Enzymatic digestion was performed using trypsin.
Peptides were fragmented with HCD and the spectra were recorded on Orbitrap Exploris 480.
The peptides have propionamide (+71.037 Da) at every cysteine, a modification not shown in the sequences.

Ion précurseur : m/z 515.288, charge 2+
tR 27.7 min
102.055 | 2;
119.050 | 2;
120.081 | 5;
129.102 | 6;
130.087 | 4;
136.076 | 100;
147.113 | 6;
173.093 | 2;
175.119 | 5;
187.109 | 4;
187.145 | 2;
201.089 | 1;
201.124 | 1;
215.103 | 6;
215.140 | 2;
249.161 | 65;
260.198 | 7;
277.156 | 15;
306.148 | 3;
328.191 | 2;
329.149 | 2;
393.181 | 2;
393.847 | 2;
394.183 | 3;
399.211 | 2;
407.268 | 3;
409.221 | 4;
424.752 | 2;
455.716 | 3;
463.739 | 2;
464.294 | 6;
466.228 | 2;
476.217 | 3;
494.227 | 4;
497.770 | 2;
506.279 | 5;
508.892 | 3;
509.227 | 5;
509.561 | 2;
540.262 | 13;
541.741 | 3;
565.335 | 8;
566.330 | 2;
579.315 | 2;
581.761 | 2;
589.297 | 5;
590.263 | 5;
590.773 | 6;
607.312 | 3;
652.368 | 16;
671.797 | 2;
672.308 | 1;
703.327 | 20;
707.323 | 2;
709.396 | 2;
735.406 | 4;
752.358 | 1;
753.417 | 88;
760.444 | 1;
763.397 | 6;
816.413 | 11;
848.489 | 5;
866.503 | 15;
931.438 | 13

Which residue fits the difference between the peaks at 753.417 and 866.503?
Taking the difference yields 113.086, in agreement with leucine or isoleucine (L/I), residue mass 113.084.

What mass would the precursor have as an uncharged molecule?
It comes to 1028.561 Da, via (m/z − 1.00728) × 2.

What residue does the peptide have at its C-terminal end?
The residue is lysine (K).

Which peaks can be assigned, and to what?
m/z 120.081: F immonium
m/z 129.102: y1-H2O
m/z 130.087: y1-NH3
m/z 136.076: Y immonium
m/z 147.113: y1
m/z 187.145: int LT-CO
m/z 215.140: int LT
m/z 249.161: a2
m/z 260.198: y2
m/z 277.156: b2
m/z 306.148: int TGF
m/z 393.181: int STGF
m/z 407.268: y3
m/z 424.752: y8-H2O^2+
m/z 464.294: y4
m/z 506.279: p-H2O^2+
m/z 565.335: y5
m/z 652.368: y6
m/z 735.406: y7-H2O
m/z 752.358: b7-H2O
m/z 753.417: y7
m/z 848.489: y8-H2O
m/z 866.503: y8

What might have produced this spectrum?
YLTSTGFLK (high)
Apparently also in the isolation window: VDIYMAYR, charge 2, m/z 515.76; its peaks: y1 175.119, b2 215.103, b3 328.191, y3 409.221, y4 540.262, y5 703.327, y6 816.413, y7 931.438